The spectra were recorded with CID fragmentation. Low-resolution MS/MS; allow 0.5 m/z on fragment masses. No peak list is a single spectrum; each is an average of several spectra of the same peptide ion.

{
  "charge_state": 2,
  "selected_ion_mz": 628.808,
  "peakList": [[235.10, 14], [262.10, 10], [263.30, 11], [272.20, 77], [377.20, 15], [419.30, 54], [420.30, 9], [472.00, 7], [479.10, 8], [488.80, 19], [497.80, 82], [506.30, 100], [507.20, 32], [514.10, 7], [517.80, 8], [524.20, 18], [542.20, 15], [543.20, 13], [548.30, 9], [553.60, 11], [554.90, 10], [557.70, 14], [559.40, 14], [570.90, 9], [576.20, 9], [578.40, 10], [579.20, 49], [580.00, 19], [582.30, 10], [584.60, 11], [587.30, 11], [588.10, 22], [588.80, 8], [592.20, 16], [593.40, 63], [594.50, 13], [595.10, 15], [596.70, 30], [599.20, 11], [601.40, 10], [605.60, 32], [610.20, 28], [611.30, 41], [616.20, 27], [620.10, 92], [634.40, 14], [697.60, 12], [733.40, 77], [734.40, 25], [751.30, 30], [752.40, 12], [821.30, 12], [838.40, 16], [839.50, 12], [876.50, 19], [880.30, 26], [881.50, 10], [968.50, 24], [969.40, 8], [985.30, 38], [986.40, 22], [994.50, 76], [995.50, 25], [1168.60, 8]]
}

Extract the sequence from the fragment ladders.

The precursor's neutral mass is 1255.601 Da, given m/z 628.808 and charge 2+.

y ladder from the C-terminus, baseline water + proton = 19.018:
y2 272.20: +253.18 = a gap that may be P + R (this step gives no order)
y3 419.30: +147.10 = F
y4 506.30: +87.00 = S
y5 634.40: +128.10 = K/Q
y6 733.40: +99.00 = V
y7 880.30: +146.90 = tentatively F, or M(+15.99)
y8 994.50: +114.20 = N
What is left from the last y ion to MH+: 262.11 = a gap that may be D + F, or D + M(+15.99), or M + M, or V + Y (this step gives no order)

Reading from the N-terminal end, the b series starts at a proton (1.007):
b(n) 377.20: +376.19 = an unread stretch
b(n) 524.20: +147.00 = tentatively F, or M(+15.99)
b(n) 751.30: +227.10 = a gap that may be A + R, or K/Q + V, or L/I + N (this step gives no order)
b(n) 838.40: +87.10 = S
Interval from the last b ion to the full peptide (MH+ less H2O): 400.20 = an unread stretch

Combined: (262.11 Da)N(147.00 Da)V(K/Q)SF(253.18 Da). These steps give only the mass of each gap.

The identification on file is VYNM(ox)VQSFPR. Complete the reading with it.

- VY: calculated 262.132, observed 262.11
- M(ox): calculated 147.035, observed 147.00
- PR: calculated 253.154, observed 253.18
Calculated mass 1255.602 Da; observed 1255.601 Da.

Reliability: 0.99
What each peak is: y4 at 506.30 | precursor-H2O²⁺ at 620.10 | y8²⁺ at 497.80 | y2 at 272.20 | y6 at 733.40 | y8 at 994.50 | y3 at 419.30 | y9²⁺ at 579.20 | y4+i at 507.20 | b6 at 751.30 | y7 at 880.30 | y8+i at 995.50 | y6+i at 734.40 | b8-NH3 at 968.50 | b4 at 524.20 | b7 at 838.40 | b3 at 377.20 | y5 at 634.40 | a2 at 235.10 | b6+i at 752.40 | b7-NH3 at 821.30 | y3+i at 420.30 | b8-NH3+i at 969.40